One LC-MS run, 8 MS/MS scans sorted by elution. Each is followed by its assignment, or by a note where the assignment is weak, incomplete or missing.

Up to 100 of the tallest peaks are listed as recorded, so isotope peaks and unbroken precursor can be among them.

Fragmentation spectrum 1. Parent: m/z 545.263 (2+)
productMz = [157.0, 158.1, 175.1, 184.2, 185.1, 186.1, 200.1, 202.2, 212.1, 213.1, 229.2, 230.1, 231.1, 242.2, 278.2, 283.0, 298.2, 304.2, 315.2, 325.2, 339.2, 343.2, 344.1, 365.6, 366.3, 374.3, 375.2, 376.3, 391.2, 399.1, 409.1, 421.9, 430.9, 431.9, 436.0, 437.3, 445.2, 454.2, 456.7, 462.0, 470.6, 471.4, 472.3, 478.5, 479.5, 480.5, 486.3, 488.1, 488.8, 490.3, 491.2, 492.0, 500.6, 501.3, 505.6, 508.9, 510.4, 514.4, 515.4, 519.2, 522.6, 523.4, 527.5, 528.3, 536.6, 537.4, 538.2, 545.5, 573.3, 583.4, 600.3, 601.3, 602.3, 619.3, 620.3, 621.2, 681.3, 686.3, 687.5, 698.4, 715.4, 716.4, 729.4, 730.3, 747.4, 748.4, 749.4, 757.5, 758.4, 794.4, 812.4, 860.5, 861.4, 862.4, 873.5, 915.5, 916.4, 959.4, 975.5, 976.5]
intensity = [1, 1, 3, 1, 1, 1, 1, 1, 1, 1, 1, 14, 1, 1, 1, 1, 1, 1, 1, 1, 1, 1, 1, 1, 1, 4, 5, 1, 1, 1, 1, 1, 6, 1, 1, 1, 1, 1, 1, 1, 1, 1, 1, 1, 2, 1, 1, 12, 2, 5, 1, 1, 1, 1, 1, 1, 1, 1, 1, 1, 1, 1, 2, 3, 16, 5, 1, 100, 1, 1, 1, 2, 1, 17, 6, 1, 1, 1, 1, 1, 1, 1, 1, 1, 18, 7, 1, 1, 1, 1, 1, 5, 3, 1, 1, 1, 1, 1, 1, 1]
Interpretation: NN[+0.9840]LKEDAER
How sure: 85%
Other contenders: N[+0.9840]NLKEDAER (15%)
Same sequence; the site is what is uncertain.
Calculated mass: 1088.5098 Da; Precursor neutral mass: 1088.511 Da
What each peak is under the best match: 175.1 -> y1, 202.2 -> a2, 212.1 -> b2-H2O, 230.1 -> b2, 304.2 -> y2, 315.2 -> a3, 325.2 -> b3-H2O, 343.2 -> b3, 374.3 -> y6 2+, 375.2 -> y3, 376.3 -> y3 13C, 430.9 -> y7 2+, 454.2 -> b4-NH3, 479.5 -> y8-H2O 2+, 490.3 -> y4, 491.2 -> y4 13C, 536.6 -> precursor-H2O 2+, 583.4 -> b5-NH3, 600.3 -> b5, 601.3 -> y5-H2O, 619.3 -> y5, 620.3 -> y5 13C, 698.4 -> b6-NH3, 715.4 -> b6, 716.4 -> b6 13C, 729.4 -> y6-H2O, 730.3 -> y6-NH3, 747.4 -> y6, 748.4 -> y6 13C, 860.5 -> y7, 861.4 -> y7 13C, 915.5 -> b8, 916.4 -> b8 13C, 975.5 -> y8, 976.5 -> y8 13C

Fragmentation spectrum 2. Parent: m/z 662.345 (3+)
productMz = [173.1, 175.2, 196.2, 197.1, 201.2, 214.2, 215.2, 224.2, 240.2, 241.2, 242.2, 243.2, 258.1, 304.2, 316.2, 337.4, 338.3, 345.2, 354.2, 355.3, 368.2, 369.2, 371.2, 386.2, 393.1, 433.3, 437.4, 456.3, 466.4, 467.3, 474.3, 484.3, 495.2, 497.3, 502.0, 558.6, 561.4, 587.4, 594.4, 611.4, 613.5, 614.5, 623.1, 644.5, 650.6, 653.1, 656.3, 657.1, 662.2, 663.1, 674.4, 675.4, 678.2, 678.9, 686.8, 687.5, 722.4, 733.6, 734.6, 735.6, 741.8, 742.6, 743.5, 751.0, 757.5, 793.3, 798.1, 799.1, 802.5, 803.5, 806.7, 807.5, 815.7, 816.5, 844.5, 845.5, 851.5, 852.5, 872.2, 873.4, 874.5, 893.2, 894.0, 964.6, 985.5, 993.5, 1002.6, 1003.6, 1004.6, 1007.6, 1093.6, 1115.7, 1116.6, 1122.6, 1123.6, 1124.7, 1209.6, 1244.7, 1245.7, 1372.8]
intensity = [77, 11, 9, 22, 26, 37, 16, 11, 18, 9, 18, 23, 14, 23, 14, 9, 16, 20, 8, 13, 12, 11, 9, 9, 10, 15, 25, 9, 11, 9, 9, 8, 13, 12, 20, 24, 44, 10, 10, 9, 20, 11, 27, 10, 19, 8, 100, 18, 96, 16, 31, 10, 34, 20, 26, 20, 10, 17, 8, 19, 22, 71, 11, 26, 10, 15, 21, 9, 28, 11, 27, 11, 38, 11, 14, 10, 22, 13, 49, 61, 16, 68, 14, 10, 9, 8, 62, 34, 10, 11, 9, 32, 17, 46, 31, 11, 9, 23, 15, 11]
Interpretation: QLLEQQEIEAQ[+0.9840]IKEER
How sure: 25%
Other contenders: QLLEQ[+0.9840]QEIEAQIKEER (25%); QLLEQQEIEAQIKEER as its M+1 isotope (25%); QLLEQQ[+0.9840]EIEAQIKEER (15%)
Precursor neutral mass: 1984.013 Da
What each peak is under the best match: 175.2 -> y1, 214.2 -> a2, 224.2 -> b2-H2O, 242.2 -> b2, 304.2 -> y2, 355.3 -> b3, 433.3 -> y3, 466.4 -> b4-H2O, 484.3 -> b4, 561.4 -> y4, 594.4 -> b5-H2O, 656.3 -> b11 2+, 674.4 -> y5, 675.4 -> y5 13C, 722.4 -> b6-H2O, 815.7 -> y13 2+, 851.5 -> b7-H2O, 852.5 -> b7-H2O 13C, 872.2 -> y14 2+

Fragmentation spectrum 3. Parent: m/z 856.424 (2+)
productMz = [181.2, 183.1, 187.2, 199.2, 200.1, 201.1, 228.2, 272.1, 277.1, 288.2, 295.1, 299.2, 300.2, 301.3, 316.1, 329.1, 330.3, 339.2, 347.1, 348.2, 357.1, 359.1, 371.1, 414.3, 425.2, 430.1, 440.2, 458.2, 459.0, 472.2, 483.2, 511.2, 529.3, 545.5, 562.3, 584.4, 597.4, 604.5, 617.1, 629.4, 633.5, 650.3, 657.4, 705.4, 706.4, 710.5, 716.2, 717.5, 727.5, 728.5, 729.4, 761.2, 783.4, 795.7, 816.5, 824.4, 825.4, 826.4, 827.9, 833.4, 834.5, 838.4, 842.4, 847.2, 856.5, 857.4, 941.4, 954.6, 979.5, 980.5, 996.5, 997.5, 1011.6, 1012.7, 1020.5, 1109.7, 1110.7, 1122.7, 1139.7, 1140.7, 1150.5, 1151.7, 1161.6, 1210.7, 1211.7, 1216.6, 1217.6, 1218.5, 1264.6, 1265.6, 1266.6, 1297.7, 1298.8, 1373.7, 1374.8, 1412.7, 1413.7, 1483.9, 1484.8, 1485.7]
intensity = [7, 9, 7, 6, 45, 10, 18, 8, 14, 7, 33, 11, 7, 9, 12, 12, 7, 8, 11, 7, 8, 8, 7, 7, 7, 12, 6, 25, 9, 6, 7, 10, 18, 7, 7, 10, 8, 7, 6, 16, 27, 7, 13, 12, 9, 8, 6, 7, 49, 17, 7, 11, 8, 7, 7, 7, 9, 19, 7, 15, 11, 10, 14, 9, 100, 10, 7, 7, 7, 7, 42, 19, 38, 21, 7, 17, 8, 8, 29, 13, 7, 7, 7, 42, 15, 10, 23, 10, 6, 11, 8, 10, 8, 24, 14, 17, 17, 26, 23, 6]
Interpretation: NIADSTIYQ[+0.9840]TEQSLK
How sure: 70%
Other contenders: NIADSTIYQTEQ[+0.9840]SLK (15%); anything else (15%)
Same sequence; the site is what is uncertain.
Precursor neutral mass: 1710.833 Da
What each peak is under the best match: 200.1 -> a2, 228.2 -> b2, 299.2 -> b3, 347.1 -> y3, 414.3 -> b4, 483.2 -> b5-H2O, 584.4 -> b6-H2O, 604.5 -> y5, 705.4 -> y6, 997.5 -> y8, 1413.7 -> y12, 1484.8 -> y13, 1485.7 -> y13 13C

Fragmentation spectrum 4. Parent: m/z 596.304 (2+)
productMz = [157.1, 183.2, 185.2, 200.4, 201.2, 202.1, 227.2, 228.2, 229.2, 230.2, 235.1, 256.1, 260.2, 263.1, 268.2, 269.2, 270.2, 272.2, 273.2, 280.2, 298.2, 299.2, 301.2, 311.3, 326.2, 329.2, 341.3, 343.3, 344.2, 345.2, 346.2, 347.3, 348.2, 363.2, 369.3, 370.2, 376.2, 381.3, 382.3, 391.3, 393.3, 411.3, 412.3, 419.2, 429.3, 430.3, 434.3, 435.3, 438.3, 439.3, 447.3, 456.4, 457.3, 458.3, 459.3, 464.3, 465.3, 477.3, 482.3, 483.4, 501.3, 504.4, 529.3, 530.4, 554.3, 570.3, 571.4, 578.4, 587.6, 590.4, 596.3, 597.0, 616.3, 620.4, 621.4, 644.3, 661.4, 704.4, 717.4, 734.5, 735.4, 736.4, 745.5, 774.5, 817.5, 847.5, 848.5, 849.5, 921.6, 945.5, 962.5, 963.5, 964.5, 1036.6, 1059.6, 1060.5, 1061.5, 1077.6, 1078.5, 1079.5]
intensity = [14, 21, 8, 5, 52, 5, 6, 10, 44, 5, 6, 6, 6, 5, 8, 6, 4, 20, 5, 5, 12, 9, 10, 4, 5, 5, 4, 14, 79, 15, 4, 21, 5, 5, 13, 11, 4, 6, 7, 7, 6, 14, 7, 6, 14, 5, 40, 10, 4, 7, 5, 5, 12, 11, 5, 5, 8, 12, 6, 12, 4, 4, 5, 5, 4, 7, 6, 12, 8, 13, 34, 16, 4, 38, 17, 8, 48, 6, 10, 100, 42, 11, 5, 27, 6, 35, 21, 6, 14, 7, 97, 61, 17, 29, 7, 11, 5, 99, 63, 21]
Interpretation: LDDINWSSIK as its M+1 isotope
How sure: 85%
Other contenders: anything else (15%)
Calculated mass: 1189.5979 Da; Precursor neutral mass: 1190.593 Da (M+1 peak)
What each peak is: 201.2 -> a2, 229.2 -> b2, 260.2 -> y2, 326.2 -> b3-H2O, 329.2 -> y3-H2O, 344.2 -> b3, 347.3 -> y3, 429.3 -> a4, 434.3 -> y4, 435.3 -> y4 13C, 439.3 -> b4-H2O, 457.3 -> b4, 554.3 -> b5-NH3, 571.4 -> b5, 620.4 -> y5, 621.4 -> y5 13C, 717.4 -> y6-NH3, 734.5 -> y6, 735.4 -> y6 13C, 847.5 -> y7, 848.5 -> y7 13C, 945.5 -> y8-NH3, 962.5 -> y8, 963.5 -> y8 13C, 1059.6 -> y9-H2O, 1060.5 -> y9-NH3, 1061.5 -> y9-NH3 13C, 1077.6 -> y9, 1078.5 -> y9 13C

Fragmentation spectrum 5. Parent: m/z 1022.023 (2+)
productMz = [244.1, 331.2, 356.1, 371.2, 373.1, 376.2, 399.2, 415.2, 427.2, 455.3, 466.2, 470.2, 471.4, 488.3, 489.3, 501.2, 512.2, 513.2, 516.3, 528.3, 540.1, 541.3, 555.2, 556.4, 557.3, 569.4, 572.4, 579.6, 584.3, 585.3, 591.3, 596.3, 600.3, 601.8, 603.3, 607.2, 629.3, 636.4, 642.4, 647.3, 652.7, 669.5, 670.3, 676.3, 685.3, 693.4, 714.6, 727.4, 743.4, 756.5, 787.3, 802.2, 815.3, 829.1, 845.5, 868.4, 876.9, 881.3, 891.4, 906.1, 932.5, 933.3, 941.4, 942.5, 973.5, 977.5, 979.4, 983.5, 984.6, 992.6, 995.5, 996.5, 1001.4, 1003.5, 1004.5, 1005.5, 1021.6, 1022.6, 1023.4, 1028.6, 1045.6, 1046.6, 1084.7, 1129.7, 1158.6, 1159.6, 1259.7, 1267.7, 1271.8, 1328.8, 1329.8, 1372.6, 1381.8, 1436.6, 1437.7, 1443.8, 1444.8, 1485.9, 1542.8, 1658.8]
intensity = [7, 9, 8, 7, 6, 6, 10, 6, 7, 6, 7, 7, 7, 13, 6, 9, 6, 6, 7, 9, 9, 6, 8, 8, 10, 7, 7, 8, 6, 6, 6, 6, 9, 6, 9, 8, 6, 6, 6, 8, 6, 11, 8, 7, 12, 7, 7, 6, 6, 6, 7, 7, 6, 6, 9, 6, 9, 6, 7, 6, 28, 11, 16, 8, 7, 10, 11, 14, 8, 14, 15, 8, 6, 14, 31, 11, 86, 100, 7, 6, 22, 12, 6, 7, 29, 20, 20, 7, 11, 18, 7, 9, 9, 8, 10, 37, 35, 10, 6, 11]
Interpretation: GITNDVN[+0.9840]GIILSGNADEIAR
How sure: 98%
Other contenders: n/a
Calculated mass: 2042.0280 Da; Precursor neutral mass: 2042.031 Da
What each peak is: 488.3 -> y4, 501.2 -> b5, 572.4 -> a6, 600.3 -> b6, 603.3 -> y5, 636.4 -> y12 2+, 845.5 -> y8, 868.4 -> b9-NH3, 932.5 -> y9, 933.3 -> y9 13C, 1028.6 -> y10-NH3, 1045.6 -> y10, 1046.6 -> y10 13C, 1158.6 -> y11, 1159.6 -> y11 13C, 1271.8 -> y12, 1328.8 -> y13, 1329.8 -> y13 13C, 1443.8 -> y14, 1444.8 -> y14 13C, 1542.8 -> y15

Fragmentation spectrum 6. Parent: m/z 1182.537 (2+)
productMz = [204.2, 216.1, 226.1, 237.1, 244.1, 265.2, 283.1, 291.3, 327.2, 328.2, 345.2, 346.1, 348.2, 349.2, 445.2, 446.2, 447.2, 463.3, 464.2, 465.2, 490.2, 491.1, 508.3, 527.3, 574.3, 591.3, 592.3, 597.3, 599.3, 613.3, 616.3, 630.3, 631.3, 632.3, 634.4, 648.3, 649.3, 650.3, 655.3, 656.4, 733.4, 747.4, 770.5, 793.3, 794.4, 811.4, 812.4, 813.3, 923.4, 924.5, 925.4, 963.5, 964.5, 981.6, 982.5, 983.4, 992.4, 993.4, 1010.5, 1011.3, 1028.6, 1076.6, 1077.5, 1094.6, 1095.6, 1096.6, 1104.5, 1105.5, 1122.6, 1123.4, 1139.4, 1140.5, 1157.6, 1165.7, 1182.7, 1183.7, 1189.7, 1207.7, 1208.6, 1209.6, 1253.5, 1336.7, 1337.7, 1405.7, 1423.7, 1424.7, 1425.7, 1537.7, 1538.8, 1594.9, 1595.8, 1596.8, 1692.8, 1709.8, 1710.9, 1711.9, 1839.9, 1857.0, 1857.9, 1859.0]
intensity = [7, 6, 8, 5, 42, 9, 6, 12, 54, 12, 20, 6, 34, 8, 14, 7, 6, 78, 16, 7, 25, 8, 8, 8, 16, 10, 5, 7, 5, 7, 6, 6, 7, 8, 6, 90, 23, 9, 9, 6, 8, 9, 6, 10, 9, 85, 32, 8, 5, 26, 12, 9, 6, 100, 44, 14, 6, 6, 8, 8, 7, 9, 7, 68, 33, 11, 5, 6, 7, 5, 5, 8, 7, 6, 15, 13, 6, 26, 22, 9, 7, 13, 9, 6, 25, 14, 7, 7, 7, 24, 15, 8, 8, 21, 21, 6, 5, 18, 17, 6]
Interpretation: NETYFDGNSEILGLYGQN[+0.9840]GSGK
How sure: 98%
Other contenders: n/a
Calculated mass: 2363.0553 Da; Precursor neutral mass: 2363.059 Da
What each peak is: 204.2 -> y2, 216.1 -> a2, 226.1 -> b2-H2O, 244.1 -> b2, 291.3 -> y3, 327.2 -> b3-H2O, 345.2 -> b3, 348.2 -> y4, 445.2 -> y5-H2O, 463.3 -> y5, 464.2 -> y5 13C, 490.2 -> b4-H2O, 508.3 -> b4, 574.3 -> y6-NH3, 591.3 -> y6, 630.3 -> y7-H2O, 631.3 -> y7-NH3, 648.3 -> y7, 649.3 -> y7 13C, 655.3 -> b5, 793.3 -> y8-H2O, 811.4 -> y8, 812.4 -> y8 13C, 923.4 -> b8-H2O, 924.5 -> y9, 925.4 -> y9 13C, 963.5 -> y10-H2O, 981.6 -> y10, 982.5 -> y10 13C, 1011.3 -> b9-NH3, 1028.6 -> b9, 1076.6 -> y11-H2O, 1094.6 -> y11, 1095.6 -> y11 13C, 1139.4 -> b10-H2O, 1140.5 -> b10-NH3, 1157.6 -> b10, 1189.7 -> y12-H2O, 1207.7 -> y12, 1208.6 -> y12 13C, 1253.5 -> b11-NH3, 1336.7 -> y13, 1337.7 -> y13 13C, 1405.7 -> y14-H2O, 1423.7 -> y14, 1424.7 -> y14 13C, 1537.7 -> y15, 1538.8 -> y15 13C, 1594.9 -> y16, 1595.8 -> y16 13C, 1692.8 -> y17-NH3, 1709.8 -> y17, 1710.9 -> y17 13C, 1839.9 -> y18-NH3, 1857.0 -> y18, 1857.9 -> y18 13C

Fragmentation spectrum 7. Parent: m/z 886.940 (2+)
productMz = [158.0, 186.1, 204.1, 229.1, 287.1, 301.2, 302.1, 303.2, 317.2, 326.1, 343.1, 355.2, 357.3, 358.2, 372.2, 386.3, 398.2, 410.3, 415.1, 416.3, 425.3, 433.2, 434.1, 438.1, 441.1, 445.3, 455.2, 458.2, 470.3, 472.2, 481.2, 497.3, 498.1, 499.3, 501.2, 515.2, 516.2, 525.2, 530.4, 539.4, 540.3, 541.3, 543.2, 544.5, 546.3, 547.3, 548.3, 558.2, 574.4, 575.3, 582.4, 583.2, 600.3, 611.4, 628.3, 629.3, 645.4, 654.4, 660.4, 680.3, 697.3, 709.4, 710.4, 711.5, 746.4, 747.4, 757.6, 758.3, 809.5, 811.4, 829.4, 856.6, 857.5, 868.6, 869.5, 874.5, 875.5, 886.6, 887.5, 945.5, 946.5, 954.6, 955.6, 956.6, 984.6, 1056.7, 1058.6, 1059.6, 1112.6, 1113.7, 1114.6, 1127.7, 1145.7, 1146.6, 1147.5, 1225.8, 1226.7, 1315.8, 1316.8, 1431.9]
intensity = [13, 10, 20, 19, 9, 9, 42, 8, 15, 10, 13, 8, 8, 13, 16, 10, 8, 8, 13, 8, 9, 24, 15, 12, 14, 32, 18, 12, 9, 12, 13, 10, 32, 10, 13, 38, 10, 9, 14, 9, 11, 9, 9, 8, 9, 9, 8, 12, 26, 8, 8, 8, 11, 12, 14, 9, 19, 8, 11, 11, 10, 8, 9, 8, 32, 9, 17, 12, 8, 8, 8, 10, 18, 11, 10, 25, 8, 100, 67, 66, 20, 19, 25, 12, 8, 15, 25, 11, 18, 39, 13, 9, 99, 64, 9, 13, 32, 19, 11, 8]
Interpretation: [+43.0058]-NANDGISLAQTAEGALGK
How sure: 80%
Other contenders: anything else (20%)
Precursor neutral mass: 1771.865 Da
What each peak is: 158.0 -> b1, 204.1 -> y2, 229.1 -> b2, 317.2 -> y3, 326.1 -> b3-NH3, 343.1 -> b3, 441.1 -> b4-NH3, 445.3 -> y5, 458.2 -> b4, 497.3 -> b5-H2O, 498.1 -> b5-NH3, 499.3 -> b5-NH3 13C, 515.2 -> b5, 516.2 -> b5 13C, 574.4 -> y6, 575.3 -> y6 13C, 600.3 -> a6, 611.4 -> b6-NH3, 628.3 -> b6, 645.4 -> y7, 697.3 -> b7-H2O, 746.4 -> y8, 747.4 -> y8 13C, 811.4 -> b8-NH3, 857.5 -> y9-NH3, 874.5 -> y9, 875.5 -> y9 13C, 945.5 -> y10, 946.5 -> y10 13C, 1058.6 -> y11, 1059.6 -> y11 13C, 1145.7 -> y12, 1146.6 -> y12 13C, 1315.8 -> y14, 1316.8 -> y14 13C

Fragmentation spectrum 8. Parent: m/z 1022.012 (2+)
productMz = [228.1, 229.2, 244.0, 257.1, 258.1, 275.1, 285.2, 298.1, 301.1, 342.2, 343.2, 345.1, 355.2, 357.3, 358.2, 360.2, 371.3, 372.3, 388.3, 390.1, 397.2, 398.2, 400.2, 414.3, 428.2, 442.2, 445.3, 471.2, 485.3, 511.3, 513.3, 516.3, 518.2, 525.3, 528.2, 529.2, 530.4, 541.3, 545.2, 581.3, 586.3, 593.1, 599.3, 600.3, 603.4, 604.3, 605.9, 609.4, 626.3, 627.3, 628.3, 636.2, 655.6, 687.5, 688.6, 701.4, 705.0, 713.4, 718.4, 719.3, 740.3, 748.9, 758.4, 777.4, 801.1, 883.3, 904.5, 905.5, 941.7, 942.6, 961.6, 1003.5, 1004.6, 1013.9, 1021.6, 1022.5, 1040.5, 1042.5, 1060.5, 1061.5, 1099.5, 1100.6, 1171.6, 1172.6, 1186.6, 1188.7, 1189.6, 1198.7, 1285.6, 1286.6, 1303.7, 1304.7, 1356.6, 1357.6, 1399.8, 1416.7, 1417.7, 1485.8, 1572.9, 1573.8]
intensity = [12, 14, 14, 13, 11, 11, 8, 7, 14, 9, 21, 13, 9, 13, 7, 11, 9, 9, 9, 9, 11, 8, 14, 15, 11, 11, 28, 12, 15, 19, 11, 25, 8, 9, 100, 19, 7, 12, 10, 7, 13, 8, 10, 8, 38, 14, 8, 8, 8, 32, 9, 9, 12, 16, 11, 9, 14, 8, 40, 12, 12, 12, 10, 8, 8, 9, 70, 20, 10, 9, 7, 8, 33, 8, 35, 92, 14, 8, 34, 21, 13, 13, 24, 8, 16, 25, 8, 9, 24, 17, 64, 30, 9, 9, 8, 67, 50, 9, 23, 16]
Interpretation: [+43.0058]-ALDQGVIDQGVWDSAGLQK
How sure: 85%
Other contenders: anything else (15%)
Calculated mass: 2042.0069 Da; Precursor neutral mass: 2042.009 Da
What each peak is: 228.1 -> b2, 257.1 -> y2-H2O, 275.1 -> y2, 343.2 -> b3, 388.3 -> y3, 428.2 -> y4-NH3, 445.3 -> y4, 471.2 -> b4, 511.3 -> b5-NH3, 516.3 -> y5, 528.2 -> b5, 529.2 -> b5 13C, 599.3 -> a6, 603.4 -> y6, 604.3 -> y6 13C, 609.4 -> b6-H2O, 627.3 -> b6, 628.3 -> b6 13C, 701.4 -> y7-NH3, 718.4 -> y7, 719.3 -> y7 13C, 740.3 -> b7, 904.5 -> y8, 905.5 -> y8 13C, 1003.5 -> y9, 1040.5 -> b10, 1042.5 -> y10-H2O, 1060.5 -> y10, 1061.5 -> y10 13C, 1171.6 -> y11-NH3, 1172.6 -> y11-NH3 13C, 1188.7 -> y11, 1189.6 -> y11 13C, 1285.6 -> y12-H2O, 1303.7 -> y12, 1304.7 -> y12 13C, 1399.8 -> y13-NH3, 1416.7 -> y13, 1417.7 -> y13 13C, 1572.9 -> y15, 1573.8 -> y15 13C

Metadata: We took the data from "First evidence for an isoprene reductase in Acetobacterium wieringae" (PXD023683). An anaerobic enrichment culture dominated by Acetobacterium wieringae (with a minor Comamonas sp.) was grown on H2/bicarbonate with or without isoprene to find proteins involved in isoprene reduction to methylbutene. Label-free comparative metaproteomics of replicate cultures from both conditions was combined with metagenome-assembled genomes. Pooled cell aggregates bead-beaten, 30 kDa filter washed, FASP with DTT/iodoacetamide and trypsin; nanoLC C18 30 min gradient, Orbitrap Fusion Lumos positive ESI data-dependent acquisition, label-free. Enzyme: trypsin. Instrument: Orbitrap Fusion Lumos (fragmentation by HCD). Fragments were measured at unit resolution, so match them within 0.5 m/z.